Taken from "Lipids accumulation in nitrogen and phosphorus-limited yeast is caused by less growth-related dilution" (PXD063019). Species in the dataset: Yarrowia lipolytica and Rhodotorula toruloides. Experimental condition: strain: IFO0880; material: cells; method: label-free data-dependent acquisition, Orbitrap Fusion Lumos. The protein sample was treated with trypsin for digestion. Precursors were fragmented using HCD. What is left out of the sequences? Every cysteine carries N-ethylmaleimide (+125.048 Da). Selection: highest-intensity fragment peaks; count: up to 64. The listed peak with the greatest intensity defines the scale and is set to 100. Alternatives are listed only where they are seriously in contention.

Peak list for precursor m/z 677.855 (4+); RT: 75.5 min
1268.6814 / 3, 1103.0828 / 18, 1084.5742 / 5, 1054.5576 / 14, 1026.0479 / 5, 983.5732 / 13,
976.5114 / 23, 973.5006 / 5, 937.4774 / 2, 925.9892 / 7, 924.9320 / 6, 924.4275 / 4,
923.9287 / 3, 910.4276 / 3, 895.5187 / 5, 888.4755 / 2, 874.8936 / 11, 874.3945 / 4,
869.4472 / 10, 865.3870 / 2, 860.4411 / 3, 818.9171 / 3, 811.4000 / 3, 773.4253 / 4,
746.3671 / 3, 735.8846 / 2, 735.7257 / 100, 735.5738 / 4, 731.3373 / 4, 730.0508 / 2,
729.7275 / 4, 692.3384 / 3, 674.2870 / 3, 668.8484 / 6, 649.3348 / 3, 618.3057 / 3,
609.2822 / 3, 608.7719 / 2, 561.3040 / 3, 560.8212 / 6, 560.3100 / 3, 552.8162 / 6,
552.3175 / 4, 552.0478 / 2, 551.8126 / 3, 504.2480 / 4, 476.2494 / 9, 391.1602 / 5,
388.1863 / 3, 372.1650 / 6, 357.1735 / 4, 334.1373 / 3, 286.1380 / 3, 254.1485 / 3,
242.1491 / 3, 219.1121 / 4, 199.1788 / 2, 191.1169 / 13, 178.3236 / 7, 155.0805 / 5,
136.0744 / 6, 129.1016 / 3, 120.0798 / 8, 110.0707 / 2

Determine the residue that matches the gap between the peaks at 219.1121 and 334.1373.
The gap amounts to 115.0252; the matching residue is aspartate (D) at residue mass 115.0269.

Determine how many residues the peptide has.
Residue count: 26.

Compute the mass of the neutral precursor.
The expression (m/z − 1.00728) × 4 evaluates to 2707.391 Da.

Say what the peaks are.
561.3040 is y11++ | 818.9171 is y15++ | 869.4472 is y16++ | 925.9892 is y17++ | 976.5114 is y18++ | 1026.0479 is y19++ | 1054.5576 is y20++ | 1103.0828 is y21++ | 735.7257 is y21+++ | 773.4253 is y22+++ | 219.1121 is b2 | 334.1373 is b3 | 391.1602 is b4 | 504.2480 is b5 | 129.1016 is y1-H2O | 860.4411 is y16-H2O++ | 191.1169 is a2 | 476.2494 is a5 | 155.0805 is internal PG | 242.1491 is internal GIA | 254.1485 is internal PGV | 286.1380 is internal DGL | 110.0707 is imm. H | 120.0798 is imm. F

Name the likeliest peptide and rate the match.
AFDGLPGVTITRPDFPSDSPHGIALK (almost certain, 99%)

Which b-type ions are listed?
b2, b3, b4 and b5.

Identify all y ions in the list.
y11, y15, y16, y17, y18, y19, y20, y21 and y22.

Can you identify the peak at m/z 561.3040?
m/z 561.3040 is labelled y11++, which refers to the last 11 residues (PSDSPHGIALK), charge 2+.

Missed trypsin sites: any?
None were missed.